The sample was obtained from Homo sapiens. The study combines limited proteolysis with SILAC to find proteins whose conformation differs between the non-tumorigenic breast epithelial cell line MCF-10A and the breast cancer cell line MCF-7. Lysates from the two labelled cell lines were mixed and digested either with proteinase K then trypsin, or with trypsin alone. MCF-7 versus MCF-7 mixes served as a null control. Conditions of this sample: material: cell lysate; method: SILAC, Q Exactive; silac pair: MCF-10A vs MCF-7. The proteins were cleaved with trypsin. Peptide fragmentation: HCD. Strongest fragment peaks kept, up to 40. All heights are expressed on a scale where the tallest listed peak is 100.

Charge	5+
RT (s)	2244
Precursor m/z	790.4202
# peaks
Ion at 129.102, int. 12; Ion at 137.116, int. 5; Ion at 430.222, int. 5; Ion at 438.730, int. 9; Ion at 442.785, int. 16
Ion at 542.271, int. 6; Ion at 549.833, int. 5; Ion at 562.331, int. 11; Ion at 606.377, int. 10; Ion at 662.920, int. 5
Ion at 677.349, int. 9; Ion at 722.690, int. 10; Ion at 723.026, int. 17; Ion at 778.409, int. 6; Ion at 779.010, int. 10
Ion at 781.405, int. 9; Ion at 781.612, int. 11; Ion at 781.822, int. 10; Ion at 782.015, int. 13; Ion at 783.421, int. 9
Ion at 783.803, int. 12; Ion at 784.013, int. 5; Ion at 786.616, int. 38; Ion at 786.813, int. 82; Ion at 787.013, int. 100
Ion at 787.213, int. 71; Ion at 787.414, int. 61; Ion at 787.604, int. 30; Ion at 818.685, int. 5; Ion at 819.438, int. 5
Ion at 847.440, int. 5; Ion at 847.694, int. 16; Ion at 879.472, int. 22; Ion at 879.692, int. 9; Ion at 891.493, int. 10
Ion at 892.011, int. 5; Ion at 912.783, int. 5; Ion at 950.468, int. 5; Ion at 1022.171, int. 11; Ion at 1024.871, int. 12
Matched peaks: y5 562.331, y6 +D 677.349, y8++ +QA 438.730, y18+++ 722.690, y23+++ 912.783, y24+++ +L 950.468, b7++ 442.785, b9++ +DV 549.833, b10++ +L 606.377, b11++ +L 662.920, b15++ 891.493, y8-NH3++ 430.222, prec-H2O^5 786.616, prec-NH3^5 786.813, y18+++ iso1 723.026, prec-NH3^5 iso1 787.013, prec-NH3^5 iso2 787.213, prec-NH3^5 iso3 787.414
Suggested sequence: RTEKKLKDVLLQVDDERRNAEQYKDQADKASTR with an M+1 precursor (prob. 0.90)
Molecular formula: C165H280N54O58; Share of listed intensity explained: 67%; Bonds covered: 8 of 32; Protein match: Myosin-9 (MYH9, P35579); Position in protein: 1839-1871; Taxon: Homo sapiens; Neutral mass: 3947.065 Da (M+1 peak); Order not shown by the fragments: R1-K7, D8-V9, Q12-D15, E16-D25, Q26-A27, K29-R33